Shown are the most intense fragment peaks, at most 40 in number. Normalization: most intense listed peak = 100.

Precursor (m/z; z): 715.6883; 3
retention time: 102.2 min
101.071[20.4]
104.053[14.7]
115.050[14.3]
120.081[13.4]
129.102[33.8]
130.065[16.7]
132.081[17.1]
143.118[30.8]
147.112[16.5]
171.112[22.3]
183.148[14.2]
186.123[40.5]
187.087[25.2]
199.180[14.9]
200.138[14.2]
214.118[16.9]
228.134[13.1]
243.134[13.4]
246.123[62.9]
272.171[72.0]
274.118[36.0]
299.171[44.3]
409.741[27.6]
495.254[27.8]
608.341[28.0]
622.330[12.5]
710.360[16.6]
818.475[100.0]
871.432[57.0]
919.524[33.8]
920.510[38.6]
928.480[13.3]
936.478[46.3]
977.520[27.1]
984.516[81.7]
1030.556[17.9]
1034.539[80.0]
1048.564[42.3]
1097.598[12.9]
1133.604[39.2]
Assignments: {"147.112": "y1", "936.478": "y18²⁺", "274.118": "b2", "129.102": "y1-H2O", "246.123": "a2"}
Peptide: SWGPSLALNHTGLSADDYLK (tentative, 60%)
Neutral mass: 2144.043 Da
Likely interfering peptide: GLMAKPSGEIIETPIISNFK/3 at m/z 715.72, with b2 171.112, y4 495.254, y5 608.341, y7 818.475, b9 871.432, y8 919.524, b10 984.516, y9 1048.564, b11 1097.598

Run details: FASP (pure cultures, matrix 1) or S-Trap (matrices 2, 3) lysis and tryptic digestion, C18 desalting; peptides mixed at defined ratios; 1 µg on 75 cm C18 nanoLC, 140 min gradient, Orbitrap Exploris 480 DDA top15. The digest was prepared with trypsin. Instrument: Orbitrap Exploris 480, HCD.